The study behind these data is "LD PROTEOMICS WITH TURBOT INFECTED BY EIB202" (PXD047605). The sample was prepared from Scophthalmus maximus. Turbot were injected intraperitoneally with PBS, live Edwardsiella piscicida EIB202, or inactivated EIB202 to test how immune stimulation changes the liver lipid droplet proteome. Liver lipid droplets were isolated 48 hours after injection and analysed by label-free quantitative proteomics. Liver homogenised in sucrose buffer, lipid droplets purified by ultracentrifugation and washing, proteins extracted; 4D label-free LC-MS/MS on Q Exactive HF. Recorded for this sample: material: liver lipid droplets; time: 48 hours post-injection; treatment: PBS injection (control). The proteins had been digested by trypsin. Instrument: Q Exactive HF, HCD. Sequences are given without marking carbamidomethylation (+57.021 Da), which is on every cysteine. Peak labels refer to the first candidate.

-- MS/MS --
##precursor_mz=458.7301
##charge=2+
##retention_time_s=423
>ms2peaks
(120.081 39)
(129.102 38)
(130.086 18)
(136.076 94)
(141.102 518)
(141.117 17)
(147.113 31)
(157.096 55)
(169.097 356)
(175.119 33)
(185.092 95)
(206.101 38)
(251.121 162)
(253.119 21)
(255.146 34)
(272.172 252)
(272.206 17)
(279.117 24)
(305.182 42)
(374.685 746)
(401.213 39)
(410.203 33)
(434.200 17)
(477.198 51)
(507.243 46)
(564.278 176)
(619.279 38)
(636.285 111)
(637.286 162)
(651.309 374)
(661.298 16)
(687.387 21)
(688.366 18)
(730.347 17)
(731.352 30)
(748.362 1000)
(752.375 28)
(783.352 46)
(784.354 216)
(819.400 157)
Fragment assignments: {"y1 +R": 175.119, "y2 +P": 272.172, "y3 +E": 401.213, "y4 +Y": 564.278, "y5 +S": 651.309, "y6 +P": 748.362, "y6++": 374.685, "y7 +A": 819.400, "y7++": 410.203, "b2 +PA": 169.097, "y2-NH3": 255.146, "y6-H2O": 730.347, "a2": 141.102, "int(PS-CO)": 157.096, "int(PS)": 185.092, "int(PSYE)": 477.198, "Imm-Y": 136.076}
Sequence: PAPSYEPR
Match confidence: 0.99
Modifications: none
Theoretical neutral mass: 915.4450 Da
Share of listed intensity explained: 77%
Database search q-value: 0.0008
Precursor neutral mass: 915.446 Da
Residues the ladder does not order: none